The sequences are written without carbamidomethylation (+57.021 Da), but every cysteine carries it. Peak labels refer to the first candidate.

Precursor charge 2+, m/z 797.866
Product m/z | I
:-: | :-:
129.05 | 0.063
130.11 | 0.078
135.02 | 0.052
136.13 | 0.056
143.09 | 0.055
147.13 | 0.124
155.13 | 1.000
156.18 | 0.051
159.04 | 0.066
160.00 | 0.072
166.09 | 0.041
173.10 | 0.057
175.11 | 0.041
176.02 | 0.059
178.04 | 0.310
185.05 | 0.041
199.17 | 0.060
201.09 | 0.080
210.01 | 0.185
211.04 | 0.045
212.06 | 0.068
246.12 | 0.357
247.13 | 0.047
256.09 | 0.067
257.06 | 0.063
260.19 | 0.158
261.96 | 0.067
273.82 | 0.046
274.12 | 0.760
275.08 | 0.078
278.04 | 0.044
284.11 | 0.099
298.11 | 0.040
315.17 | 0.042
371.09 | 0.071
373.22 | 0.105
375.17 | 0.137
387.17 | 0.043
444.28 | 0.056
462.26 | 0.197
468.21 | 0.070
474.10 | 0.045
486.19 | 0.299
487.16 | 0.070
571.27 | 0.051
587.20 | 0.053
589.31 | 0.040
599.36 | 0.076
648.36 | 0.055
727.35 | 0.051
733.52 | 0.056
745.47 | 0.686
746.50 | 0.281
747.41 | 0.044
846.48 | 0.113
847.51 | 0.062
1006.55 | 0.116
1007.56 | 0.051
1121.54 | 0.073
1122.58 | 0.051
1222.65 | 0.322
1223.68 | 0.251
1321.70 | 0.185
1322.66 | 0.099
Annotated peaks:
  129.05 y1-H2O
  130.11 y1-NH3
  143.09 b1
  147.13 y1
  159.04 immonium W
  246.12 a2
  256.09 b2-H2O
  260.19 y2
  274.12 b2
  373.22 b3
  375.17 y3
  444.28 y4-H2O
  462.26 y4
  571.27 b5-H2O
  589.31 b5
  648.36 y5
  745.47 y6
  746.50 y6 iso1
  846.48 y7
  847.51 y7 iso1
  1006.55 y8
  1007.56 y8 iso1
  1121.54 y9
  1122.58 y9 iso1
  1222.65 y10
  1223.68 y10 iso1
  1321.70 y11
  1322.66 y11 iso1
Matches:
#1 (+43.01)-VMVTDCTPWSDIK, medium

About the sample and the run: Digestion enzyme: trypsin. Fragmentation mode: HCD. Expect fragment mass errors of up to 0.5 m/z.